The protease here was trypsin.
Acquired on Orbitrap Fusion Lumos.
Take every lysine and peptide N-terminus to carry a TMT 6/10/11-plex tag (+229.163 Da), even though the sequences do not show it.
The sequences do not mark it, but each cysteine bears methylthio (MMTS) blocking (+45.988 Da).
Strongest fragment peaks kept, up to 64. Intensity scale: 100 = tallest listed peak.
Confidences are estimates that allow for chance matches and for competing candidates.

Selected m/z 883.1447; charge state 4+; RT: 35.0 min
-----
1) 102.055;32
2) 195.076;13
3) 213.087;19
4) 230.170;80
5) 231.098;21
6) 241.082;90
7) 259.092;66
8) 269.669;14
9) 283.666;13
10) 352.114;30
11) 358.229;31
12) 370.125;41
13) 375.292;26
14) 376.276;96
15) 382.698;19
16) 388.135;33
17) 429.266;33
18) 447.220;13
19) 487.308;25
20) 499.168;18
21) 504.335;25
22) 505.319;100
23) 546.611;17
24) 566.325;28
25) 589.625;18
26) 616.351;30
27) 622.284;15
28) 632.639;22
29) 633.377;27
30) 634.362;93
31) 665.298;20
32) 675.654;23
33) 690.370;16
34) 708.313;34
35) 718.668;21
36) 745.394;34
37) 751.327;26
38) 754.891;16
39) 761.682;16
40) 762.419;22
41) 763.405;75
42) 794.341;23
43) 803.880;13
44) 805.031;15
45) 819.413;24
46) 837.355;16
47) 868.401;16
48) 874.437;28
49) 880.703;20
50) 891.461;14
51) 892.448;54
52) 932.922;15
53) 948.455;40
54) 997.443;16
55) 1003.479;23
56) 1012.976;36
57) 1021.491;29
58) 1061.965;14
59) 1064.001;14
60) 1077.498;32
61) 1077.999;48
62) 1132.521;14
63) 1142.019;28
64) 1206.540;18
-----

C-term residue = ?
K (lysine).

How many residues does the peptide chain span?
A total of 22 residues.

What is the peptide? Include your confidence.
QAHS[Phospho]EEEKEEEEEEEEEQEEEK
Confidence in the match: confident
Close rivals: nothing close

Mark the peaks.
505.32 → y2
376.28 → y1
634.36 → y3
241.08 → internal EE-18
230.17 → cleaved tag
763.41 → y4
259.09 → internal EE
1078.00 → b14-98^2+ isotope
370.13 → internal EEE-18
948.46 → b12-98^2+
1012.98 → b13-98^2+
708.31 → b13^3+
745.39 → y4-18
388.14 → internal EEE
429.27 → b2
1077.50 → b14-98^2+
102.06 → imm. E
358.23 → b1
616.35 → y3-18
1142.02 → b15-98^2+
566.33 → b3
874.44 → y5-17
751.33 → b14^3+
487.31 → y2-18
819.41 → b10-98^2+
794.34 → b15^3+
1003.48 → y6-17
231.10 → internal EE-28
665.30 → b12^3+
382.70 → b5-98^2+
1206.54 → b16-98^2+
754.89 → b9-98^2+
690.37 → b8-98^2+
997.44 → b12^2+
868.40 → b10^2+
837.36 → b16^3+
932.92 → b11^2+
622.28 → b11^3+
1061.97 → b13^2+
1132.52 → y7-17
891.46 → y5
283.67 → b3^2+
803.88 → b9^2+
447.22 → b6-98^2+

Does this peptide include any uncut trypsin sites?
The enzyme failed to cut after K8, giving a count of 1.

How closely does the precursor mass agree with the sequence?
Calc. m/z 883.1422, error +2.8 ppm.

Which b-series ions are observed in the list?
b1, b2, b3, b9, b10, b11, b12, b13, b14, b15 and b16.